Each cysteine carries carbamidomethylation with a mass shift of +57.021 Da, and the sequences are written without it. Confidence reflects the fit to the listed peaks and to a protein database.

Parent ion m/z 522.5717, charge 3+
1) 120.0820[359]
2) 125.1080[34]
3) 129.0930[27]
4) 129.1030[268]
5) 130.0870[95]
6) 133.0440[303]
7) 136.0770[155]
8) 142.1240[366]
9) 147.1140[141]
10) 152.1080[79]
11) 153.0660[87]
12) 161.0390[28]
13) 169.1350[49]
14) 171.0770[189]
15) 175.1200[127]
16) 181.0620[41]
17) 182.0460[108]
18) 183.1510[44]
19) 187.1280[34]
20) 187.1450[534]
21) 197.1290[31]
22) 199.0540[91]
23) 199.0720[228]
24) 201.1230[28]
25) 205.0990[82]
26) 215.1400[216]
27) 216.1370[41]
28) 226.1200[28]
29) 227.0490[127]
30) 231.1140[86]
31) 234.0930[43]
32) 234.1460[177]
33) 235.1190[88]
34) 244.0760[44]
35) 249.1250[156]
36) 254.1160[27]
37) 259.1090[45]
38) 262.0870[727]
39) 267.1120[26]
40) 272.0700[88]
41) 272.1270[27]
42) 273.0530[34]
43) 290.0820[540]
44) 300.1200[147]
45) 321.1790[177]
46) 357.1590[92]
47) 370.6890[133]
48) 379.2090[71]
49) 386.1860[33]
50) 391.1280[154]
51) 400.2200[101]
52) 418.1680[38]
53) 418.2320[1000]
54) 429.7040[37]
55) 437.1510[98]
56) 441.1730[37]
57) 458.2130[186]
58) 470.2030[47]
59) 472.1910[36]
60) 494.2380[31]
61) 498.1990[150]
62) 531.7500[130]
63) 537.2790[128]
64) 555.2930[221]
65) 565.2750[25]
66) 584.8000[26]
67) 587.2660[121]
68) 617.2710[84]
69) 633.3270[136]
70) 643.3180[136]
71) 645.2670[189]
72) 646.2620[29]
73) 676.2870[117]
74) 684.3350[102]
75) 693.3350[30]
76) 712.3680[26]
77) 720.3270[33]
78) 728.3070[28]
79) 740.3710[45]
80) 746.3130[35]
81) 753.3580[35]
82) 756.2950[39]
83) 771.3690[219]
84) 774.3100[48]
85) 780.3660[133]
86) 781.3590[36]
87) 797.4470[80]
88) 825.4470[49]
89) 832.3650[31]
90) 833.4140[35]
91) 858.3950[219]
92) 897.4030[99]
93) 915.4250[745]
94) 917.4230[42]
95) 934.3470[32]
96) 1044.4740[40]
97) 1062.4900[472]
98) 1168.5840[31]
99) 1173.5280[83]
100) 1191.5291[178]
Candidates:
1. ITCEFGSSEHPSSK (confidence 99%)
Precursor mass error: +6.7 ppm; Share of listed intensity explained: 67%; Backbone bonds with an ion: 12 of 13; Precursor neutral mass: 1564.693 Da; Residues the ladder does not order: I1-T2
Fragment assignments:
- 147.1140: y1
- 234.1460: y2
- 321.1790: y3
- 418.2320: y4
- 555.2930: y5
- 684.3350: y6
- 771.3690: y7
- 386.1860: y7^2
- 858.3950: y8
- 429.7040: y8^2
- 915.4250: y9
- 458.2130: y9^2
- 1062.4900: y10
- 531.7500: y10^2
- 1191.5291: y11
- 676.2870: y12^2
- 215.1400: b2
- 129.1030: y1-18
- 130.0870: y1-17
- 216.1370: y2-18
- 400.2200: y4-18
- 537.2790: y5-18
- 753.3580: y7-18
- 897.4030: y9-18
- 1044.4740: y10-18
- 1173.5280: y11-18
- 587.2660: y11-18^2
- 197.1290: b2-18
- 357.1590: b3-18
- 187.1450: a2
- 205.0990: FG internal
- 234.0930: TC-28 internal
- 235.1190: HP internal
- 244.0760: TC-18 internal
- 254.1160: PSS-18 internal
- 262.0870: TC internal
- 267.1120: EH internal
- 272.0700: CE-18 internal
- 272.1270: PSS internal
- 290.0820: CE internal
- 391.1280: TCE internal
- 437.1510: CEF internal
- 441.1730: SSEH internal
- 120.0820: Imm-F
- 133.0440: Imm-C(cam)

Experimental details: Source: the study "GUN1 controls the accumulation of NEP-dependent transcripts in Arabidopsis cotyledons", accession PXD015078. The biological material was derived from Arabidopsis thaliana. Sample details: strain: Col-0; genotype: wild type; material: seedlings (cotyledons); treatment: lincomycin; time: 6 days after sowing; extract: soluble protein fraction. The digest was prepared with trypsin. Acquired on Q Exactive.